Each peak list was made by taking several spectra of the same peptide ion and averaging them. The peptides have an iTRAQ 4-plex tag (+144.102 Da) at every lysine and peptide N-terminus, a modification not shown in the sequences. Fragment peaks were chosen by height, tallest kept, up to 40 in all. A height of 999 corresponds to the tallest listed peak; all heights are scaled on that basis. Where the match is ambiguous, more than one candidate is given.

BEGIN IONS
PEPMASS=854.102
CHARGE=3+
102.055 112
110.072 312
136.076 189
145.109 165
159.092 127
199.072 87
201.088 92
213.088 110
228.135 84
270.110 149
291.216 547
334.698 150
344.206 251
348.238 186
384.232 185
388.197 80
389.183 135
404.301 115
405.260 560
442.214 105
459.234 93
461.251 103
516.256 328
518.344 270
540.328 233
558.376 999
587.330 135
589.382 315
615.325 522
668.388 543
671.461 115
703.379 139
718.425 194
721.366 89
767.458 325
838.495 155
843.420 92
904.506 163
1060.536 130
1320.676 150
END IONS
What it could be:
1. AQPVQVAEGSEPDGFWEALGGK (confidence 99%)
Modified residues: only the fixed ones | Chemical formula: C109[13C]6H174N28[15N]2O36 | Calculated monoisotopic mass: 2559.2849 Da | Explained intensity: 55% | Bond coverage: 14 of 21 | Residues whose order the peaks leave open: A1-Q2, E8-E11, P12-F15
Fragment assignments: 405.260 [y3] | 291.216 [y1] | 668.388 [b5] | 767.458 [b6] | 589.382 [y5] | 518.344 [y4] | 344.206 [b2] | 540.328 [b4] | 718.425 [y6] | 348.238 [y2] | 145.109 [intact tag] | 904.506 [y7] | 838.495 [b7] | 1320.676 [y11] | 270.110 [PDG internal] | 1060.536 [y19++] | 159.092 [imm(W)] | 102.055 [imm(E)] | 213.088 [PD internal] | 201.088 [AE internal] | 228.135 [VQ internal]

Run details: The biological source of the sample is Plasmodium falciparum. Fragmentation type: HCD.